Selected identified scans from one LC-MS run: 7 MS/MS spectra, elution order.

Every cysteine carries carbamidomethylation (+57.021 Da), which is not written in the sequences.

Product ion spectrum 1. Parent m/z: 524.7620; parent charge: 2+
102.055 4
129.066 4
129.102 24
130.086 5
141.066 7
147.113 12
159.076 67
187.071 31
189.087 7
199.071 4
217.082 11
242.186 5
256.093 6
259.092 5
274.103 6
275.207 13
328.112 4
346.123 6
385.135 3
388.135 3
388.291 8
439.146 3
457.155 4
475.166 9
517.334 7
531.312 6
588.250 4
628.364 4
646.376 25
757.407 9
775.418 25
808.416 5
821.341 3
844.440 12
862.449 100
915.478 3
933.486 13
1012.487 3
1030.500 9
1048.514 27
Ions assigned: {"Imm-E": 102.06, "y1-H2O": 129.10, "y1-NH3": 130.09, "y1": 147.11, "a2": 159.08, "b2": 187.07, "SE-CO internal": 189.09, "SE-H2O internal": 199.07, "SE internal": 217.08, "LK internal": 242.19, "b3-H2O": 256.09, "EE internal": 259.09, "b3": 274.10, "y2": 275.21, "SEE-H2O internal": 328.11, "SEE internal": 346.12, "b4-H2O": 385.14, "EEE internal": 388.14, "y3": 388.29, "SEEE internal": 475.17, "y4": 517.33, "y5-H2O": 628.36, "y5": 646.38, "y6-H2O": 757.41, "y6": 775.42, "y7-H2O": 844.44, "y7": 862.45, "y8-H2O": 915.48, "y8": 933.49, "p": 1048.51}
Assignment: DASEEELKK, probability 0.99
PTMs: none; Explained intensity: 91%; Bonds covered: 8 of 8; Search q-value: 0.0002

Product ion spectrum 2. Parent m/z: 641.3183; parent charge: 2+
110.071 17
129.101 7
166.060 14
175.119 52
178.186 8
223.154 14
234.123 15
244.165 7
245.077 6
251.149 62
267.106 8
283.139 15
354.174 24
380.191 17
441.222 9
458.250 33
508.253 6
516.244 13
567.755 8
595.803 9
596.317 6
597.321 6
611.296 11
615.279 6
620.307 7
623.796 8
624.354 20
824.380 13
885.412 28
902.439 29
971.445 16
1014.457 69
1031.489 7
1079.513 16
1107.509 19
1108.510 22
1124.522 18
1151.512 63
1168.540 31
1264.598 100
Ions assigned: {"Imm-H": 110.07, "y1": 175.12, "a2": 223.15, "b2": 251.15, "HE internal": 267.11, "b3": 380.19, "y3-NH3": 441.22, "y3": 458.25, "b4": 508.25, "y7²⁺": 516.24, "y4-NH3": 597.32, "b6": 824.38, "y6-NH3": 885.41, "y6": 902.44, "y7-NH3": 1014.46, "y7": 1031.49, "a8": 1079.51, "b8": 1107.51, "b8+i": 1108.51, "y8-NH3": 1151.51, "y8": 1168.54}
Assignment: LHEQCRPWR, probability 0.99
PTMs: only the fixed ones; Explained intensity: 63%; Bonds covered: 6 of 8; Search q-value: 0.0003

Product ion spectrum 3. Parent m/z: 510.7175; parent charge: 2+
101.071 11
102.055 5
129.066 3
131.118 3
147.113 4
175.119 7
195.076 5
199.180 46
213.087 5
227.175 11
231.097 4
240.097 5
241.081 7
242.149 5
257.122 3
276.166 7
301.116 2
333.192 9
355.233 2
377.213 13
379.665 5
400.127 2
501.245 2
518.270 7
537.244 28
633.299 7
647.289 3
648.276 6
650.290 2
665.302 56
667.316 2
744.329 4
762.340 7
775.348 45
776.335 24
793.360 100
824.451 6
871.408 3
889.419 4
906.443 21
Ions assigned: {"Imm-Q": 101.07, "a1": 102.06, "y1": 147.11, "a2": 231.10, "b2-H2O": 241.08, "y2": 333.19, "y4-NH3": 501.25, "y4": 518.27, "y5": 633.30, "y6-H2O": 744.33, "y6": 762.34}
Assignment: EEEDGQWK, probability 0.90
PTMs: none; Explained intensity: 14%; Bonds covered: 5 of 7; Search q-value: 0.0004

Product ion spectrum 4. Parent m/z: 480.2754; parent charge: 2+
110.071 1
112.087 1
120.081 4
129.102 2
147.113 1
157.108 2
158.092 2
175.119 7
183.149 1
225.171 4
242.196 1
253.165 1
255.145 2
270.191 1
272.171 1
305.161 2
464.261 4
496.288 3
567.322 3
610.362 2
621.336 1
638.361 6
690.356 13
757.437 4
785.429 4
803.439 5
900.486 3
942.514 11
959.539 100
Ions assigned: {"Imm-R-NH3": 112.09, "Imm-F": 120.08, "y1-H2O": 157.11, "y1-NH3": 158.09, "y1": 175.12, "a2": 242.20, "b2-NH3": 253.17, "b2": 270.19, "y2-NH3": 305.16, "y4": 464.26, "b4": 496.29, "b5": 567.32, "a6": 610.36, "b6-NH3": 621.34, "b6": 638.36, "y6": 690.36, "a7": 757.44, "b7": 785.43, "y7": 803.44, "p": 959.54}
Assignment: RLPEAAFR, probability 0.99
PTMs: none; Explained intensity: 86%; Bonds covered: 6 of 7; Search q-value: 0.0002

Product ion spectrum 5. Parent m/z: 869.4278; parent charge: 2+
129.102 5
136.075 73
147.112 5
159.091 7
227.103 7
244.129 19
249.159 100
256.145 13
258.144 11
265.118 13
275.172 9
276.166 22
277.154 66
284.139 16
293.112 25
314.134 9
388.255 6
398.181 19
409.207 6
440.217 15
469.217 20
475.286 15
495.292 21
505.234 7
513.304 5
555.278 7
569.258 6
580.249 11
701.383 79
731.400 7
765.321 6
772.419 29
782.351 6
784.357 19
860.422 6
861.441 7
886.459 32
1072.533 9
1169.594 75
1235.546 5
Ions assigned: {"y1-H2O": 129.10, "Imm-Y": 136.08, "y1": 147.11, "Imm-W": 159.09, "EP internal": 227.10, "a2": 249.16, "PW-CO internal": 256.15, "y2-NH3": 258.14, "YE-CO internal": 265.12, "y2": 275.17, "b2": 277.15, "PW internal": 284.14, "YE internal": 293.11, "PES internal": 314.13, "y3": 388.26, "PWN internal": 398.18, "b3": 440.22, "PWNA internal": 469.22, "y4": 475.29, "PESIQ internal": 555.28, "b4": 569.26, "y6": 701.38, "y7": 772.42, "p-H2O²⁺": 860.42, "y8": 886.46, "y9": 1072.53, "y10": 1169.59}
Assignment: YIYEPWNAPESIQK, probability 0.99
PTMs: none; Explained intensity: 83%; Bonds covered: 11 of 13; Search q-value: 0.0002

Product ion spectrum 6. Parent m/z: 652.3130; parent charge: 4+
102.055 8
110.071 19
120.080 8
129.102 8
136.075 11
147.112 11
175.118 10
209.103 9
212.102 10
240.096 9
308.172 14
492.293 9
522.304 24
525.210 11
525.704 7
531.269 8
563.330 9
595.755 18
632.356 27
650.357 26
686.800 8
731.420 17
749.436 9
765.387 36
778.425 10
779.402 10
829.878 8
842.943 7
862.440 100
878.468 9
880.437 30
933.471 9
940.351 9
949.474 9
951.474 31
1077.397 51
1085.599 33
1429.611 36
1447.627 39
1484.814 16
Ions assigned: {"Imm-E": 102.06, "Imm-H": 110.07, "Imm-F": 120.08, "y1": 175.12, "PN internal": 212.10, "y4": 522.30, "b11²⁺": 595.76, "b13-H2O²⁺": 686.80, "y6": 765.39, "y7": 862.44, "b9": 940.35, "y8": 949.47, "b10": 1077.40, "b14-H2O": 1429.61, "b14": 1447.63}
Assignment: DAPHSEGDMHLLSGPLSPNESFLR, probability 0.90
PTMs: none; Explained intensity: 52%; Bonds covered: 9 of 23; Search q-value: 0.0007

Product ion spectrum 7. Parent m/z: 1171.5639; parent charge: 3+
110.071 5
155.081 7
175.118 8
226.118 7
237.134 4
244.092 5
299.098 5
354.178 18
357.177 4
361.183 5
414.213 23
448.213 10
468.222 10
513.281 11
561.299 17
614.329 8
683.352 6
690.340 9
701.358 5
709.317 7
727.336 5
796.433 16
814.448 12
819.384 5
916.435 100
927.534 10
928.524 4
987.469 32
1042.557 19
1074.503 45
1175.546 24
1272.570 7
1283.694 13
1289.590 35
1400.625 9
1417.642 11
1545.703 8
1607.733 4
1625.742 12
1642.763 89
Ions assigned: {"Imm-H": 110.07, "PG internal": 155.08, "y1": 175.12, "PGA internal": 226.12, "HV internal": 237.13, "DQ internal": 244.09, "PGAQ internal": 354.18, "LDQ internal": 357.18, "y3": 361.18, "b3": 414.21, "y4": 448.21, "PGAQN internal": 468.22, "b4": 513.28, "y5": 561.30, "b5": 614.33, "b6-H2O": 683.35, "y6": 690.34, "b6": 701.36, "b7-H2O": 796.43, "b7": 814.45, "y7": 819.38, "y8": 916.44, "b8": 927.53, "y9": 987.47, "b9": 1042.56, "y10": 1074.50, "y11": 1175.55, "y12-NH3": 1272.57, "b11": 1283.69, "y12": 1289.59, "y13-NH3": 1400.63, "y13": 1417.64, "y15": 1545.70, "y16-NH3": 1625.74, "y16": 1642.76}
Assignment: YLHVTSLLDQLNDSAAEPGAQNTSAPEELSGER, probability 0.99
PTMs: none; Explained intensity: 96%; Bonds covered: 22 of 32; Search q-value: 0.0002

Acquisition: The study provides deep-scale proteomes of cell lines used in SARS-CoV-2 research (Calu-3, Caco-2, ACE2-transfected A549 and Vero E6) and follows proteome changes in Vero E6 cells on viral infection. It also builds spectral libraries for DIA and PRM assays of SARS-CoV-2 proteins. The proteins had been digested by trypsin. Instrument | Orbitrap Fusion Lumos.